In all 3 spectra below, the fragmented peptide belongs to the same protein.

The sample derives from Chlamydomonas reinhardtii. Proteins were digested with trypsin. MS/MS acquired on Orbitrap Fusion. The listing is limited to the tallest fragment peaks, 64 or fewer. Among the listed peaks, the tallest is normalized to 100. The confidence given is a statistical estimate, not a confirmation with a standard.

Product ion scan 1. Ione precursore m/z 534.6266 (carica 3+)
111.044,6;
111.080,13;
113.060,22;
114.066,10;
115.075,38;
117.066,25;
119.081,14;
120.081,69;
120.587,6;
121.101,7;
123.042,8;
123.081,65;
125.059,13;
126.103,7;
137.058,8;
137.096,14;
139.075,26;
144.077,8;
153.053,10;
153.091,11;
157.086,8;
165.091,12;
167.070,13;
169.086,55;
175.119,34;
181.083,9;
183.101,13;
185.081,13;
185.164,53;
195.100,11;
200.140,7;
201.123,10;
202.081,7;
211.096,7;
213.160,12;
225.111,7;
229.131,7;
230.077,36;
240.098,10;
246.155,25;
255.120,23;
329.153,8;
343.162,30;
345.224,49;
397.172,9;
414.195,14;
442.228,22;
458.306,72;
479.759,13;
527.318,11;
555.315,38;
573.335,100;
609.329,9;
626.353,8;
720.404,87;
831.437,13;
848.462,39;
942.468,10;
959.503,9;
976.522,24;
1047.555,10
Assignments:
| m/z | ion |
|---|---|
| 175.119 | y(1) +R |
| 246.155 | y(2) +A |
| 345.224 | y(3) +V |
| 458.306 | y(4) +I |
| 573.335 | y(5) +D |
| 720.404 | y(6) +F |
| 848.462 | y(7) +Q |
| 976.522 | y(8) +Q |
| 1047.555 | y(9) +A |
| 213.160 | b(2) +LV |
| 442.228 | b(4) +DN |
| 555.315 | b(5) +L |
| 626.353 | b(6) +A |
| 229.131 | y(2)-NH3 |
| 831.437 | y(7)-NH3 |
| 959.503 | y(8)-NH3 |
| 479.759 | y(8)-H2O^2 |
| 609.329 | b(6)-NH3 |
| 185.164 | a(2) |
| 527.318 | a(5) |
| 202.081 | internal-DN-CO |
| 230.077 | internal-DN |
| 343.162 | internal-DNL |
| 414.195 | internal-DNLA |
| 120.081 | imm F |
Peptide call: LVDNLAQQFDIVAR, secure

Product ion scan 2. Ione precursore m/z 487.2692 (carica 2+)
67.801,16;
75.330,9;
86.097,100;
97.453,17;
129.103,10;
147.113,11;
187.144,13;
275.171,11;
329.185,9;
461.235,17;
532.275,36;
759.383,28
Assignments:
| m/z | ion |
|---|---|
| 147.113 | y(1) +K |
| 275.171 | y(3) +GA |
| 461.235 | y(5) +AD |
| 532.275 | y(6) +A |
| 329.185 | b(3) +LTN |
| 129.103 | y(1)-H2O |
| 187.144 | a(2) |
| 86.097 | imm L/I |
Peptide call: LTNLAADGAK, secure

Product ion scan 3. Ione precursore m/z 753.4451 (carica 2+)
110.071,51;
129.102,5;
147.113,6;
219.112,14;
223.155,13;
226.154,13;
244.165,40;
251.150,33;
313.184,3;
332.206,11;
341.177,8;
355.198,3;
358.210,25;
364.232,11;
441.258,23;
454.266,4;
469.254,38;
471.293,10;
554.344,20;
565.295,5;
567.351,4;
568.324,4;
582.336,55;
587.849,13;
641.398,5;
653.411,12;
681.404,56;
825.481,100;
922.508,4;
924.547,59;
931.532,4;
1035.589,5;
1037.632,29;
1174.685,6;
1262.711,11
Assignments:
| m/z | ion |
|---|---|
| 147.113 | y(1) +K |
| 244.165 | y(2) +P |
| 358.210 | y(3) +N |
| 471.293 | y(4) +L |
| 641.398 | y(6) +GI |
| 825.481 | y(8) +PS |
| 924.547 | y(9) +V |
| 1037.632 | y(10) +L |
| 1174.685 | y(11) +H |
| 587.849 | y(11)^2 |
| 219.112 | b(2) +FA |
| 469.254 | b(4) +LH |
| 582.336 | b(5) +L |
| 681.404 | b(6) +V |
| 922.508 | b(9) +PSG |
| 1035.589 | b(10) +I |
| 1262.711 | b(12) +LN |
| 129.102 | y(1)-H2O |
| 226.154 | y(2)-H2O |
| 341.177 | y(3)-NH3 |
| 454.266 | y(4)-NH3 |
| 567.351 | y(5)-NH3 |
| 441.258 | a(4) |
| 554.344 | a(5) |
| 653.411 | a(6) |
| 223.155 | internal-LH-CO |
| 251.150 | internal-LH |
| 355.198 | internal-PSGI |
| 364.232 | internal-LHL |
| 110.071 | imm H |
Peptide call: FALHLVPSGILNPK, secure

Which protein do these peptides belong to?
Adenylosuccinate synthetase, chloroplastic (PURA, A8IW34).

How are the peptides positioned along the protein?
LVDNLAQQFDIVAR (51-64), FALHLVPSGILNPK (83-96), LTNLAADGAK (196-205).

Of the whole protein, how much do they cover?
The sequence coverage is 38 of 463 residues, equal to 8%.